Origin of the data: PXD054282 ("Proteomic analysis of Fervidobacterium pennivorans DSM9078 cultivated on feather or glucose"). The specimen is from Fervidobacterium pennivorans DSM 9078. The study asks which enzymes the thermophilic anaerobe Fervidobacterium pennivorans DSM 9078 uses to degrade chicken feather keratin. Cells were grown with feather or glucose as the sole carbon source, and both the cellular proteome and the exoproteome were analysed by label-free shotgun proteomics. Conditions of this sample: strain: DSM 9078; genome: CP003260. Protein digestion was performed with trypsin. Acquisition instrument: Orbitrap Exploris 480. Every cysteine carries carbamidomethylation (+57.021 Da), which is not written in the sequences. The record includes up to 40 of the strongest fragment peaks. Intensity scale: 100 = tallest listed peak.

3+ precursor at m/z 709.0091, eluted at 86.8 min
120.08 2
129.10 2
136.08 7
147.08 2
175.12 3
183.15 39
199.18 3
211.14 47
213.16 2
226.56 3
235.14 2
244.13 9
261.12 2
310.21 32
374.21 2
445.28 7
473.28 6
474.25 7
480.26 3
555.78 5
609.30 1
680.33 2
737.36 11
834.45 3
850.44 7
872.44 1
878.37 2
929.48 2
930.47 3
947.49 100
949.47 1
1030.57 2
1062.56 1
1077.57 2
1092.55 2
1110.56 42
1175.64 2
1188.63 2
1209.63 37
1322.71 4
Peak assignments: immonium Y 136.08, immonium F 120.08, y7 878.37, b8 872.44
Candidate: SIKDIADEVYLGPEYEFH (possible)